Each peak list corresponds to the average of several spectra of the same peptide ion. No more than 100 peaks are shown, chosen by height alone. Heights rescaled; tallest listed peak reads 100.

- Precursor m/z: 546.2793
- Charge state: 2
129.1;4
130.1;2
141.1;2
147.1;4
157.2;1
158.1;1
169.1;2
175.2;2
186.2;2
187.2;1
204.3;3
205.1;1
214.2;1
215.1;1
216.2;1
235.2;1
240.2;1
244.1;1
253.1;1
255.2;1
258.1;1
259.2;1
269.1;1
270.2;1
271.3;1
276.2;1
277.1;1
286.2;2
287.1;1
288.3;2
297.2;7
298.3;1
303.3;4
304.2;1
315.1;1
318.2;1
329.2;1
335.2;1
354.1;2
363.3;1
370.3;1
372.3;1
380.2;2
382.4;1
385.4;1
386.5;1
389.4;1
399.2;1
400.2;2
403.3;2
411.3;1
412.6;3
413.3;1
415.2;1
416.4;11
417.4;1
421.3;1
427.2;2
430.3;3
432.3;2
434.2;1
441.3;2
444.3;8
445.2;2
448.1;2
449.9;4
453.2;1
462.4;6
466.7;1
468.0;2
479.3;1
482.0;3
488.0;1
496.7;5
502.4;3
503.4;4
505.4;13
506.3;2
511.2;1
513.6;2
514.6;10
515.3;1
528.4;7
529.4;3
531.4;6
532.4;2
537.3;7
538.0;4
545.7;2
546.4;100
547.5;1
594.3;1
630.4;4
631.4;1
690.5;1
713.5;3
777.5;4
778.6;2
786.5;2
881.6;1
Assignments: 147.1 = y1, 303.3 = y2, 416.4 = y3, 531.4 = y4, 630.4 = y5, 777.5 = y6, 389.4 = y6++, 482.0 = y8++, 187.2 = b2, 315.1 = b3, 129.1 = y1-H2O, 286.2 = y2-NH3, 169.1 = b2-H2O, 297.2 = b3-H2O, 537.3 = precursor-H2O++, 417.4 = y3 isotope, 532.4 = y4 isotope, 631.4 = y5 isotope, 778.6 = y6 isotope
Sequence: EGQM[Oxidation]VDIRK
How sure: 0.99
Runners-up: n/a
Modifications: oxidation on M4 | Formula: C44H78N14O16S | Calculated monoisotopic mass: 1090.5441 Da | Explained intensity: 20% | Bonds covered: 8 of 8 | Order not fixed by the main ion series: none

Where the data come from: Organism(s): Zea mays. How were the ions fragmented? By HCD. The fragment scans are low resolution (about ±0.5 m/z).